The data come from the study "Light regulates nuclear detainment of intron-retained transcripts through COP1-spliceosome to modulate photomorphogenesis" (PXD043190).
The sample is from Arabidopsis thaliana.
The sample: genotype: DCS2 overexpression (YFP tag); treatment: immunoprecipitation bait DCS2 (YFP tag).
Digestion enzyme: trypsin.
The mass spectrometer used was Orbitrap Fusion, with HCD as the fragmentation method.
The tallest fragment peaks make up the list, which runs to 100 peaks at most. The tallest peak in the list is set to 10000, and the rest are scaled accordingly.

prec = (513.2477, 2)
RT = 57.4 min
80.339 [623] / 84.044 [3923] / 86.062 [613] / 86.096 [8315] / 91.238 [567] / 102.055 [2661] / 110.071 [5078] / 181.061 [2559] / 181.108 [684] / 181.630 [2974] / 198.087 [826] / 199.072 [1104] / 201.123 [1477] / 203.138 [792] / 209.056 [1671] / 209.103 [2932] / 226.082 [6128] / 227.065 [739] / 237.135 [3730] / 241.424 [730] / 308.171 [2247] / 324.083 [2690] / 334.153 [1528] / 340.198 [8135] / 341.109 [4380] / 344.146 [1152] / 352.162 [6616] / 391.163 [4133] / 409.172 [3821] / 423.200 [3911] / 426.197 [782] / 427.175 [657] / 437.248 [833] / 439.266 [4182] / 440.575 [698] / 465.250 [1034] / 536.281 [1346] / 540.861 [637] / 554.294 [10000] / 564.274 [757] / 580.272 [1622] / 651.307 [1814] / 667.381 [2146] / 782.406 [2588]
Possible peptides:
  ENDLDVHAL | 99%
Elemental formula: C43H68N12O17
Calculated mass: 1024.4825 Da
Precursor error: -1.6 ppm
Share of listed intensity explained: 71%
Backbone bonds with an ion: 6 of 8
Termini: one end was not made by the enzyme
Identified fragments:
84.044 imm. E-H2O
86.096 imm. L/I
102.055 a1
110.071 imm. H
181.108 int(HA-CO)
203.138 y2
209.103 int(HA)
226.082 b2-H2O
227.065 b2-NH3
237.135 int(VH)
308.171 int(VHA)
340.198 y3
341.109 b3-H2O
344.146 int(DLD)
352.162 int(DVH)
423.200 int(DVHA)
439.266 y4
536.281 y5-H2O
554.294 y5
667.381 y6
782.406 y7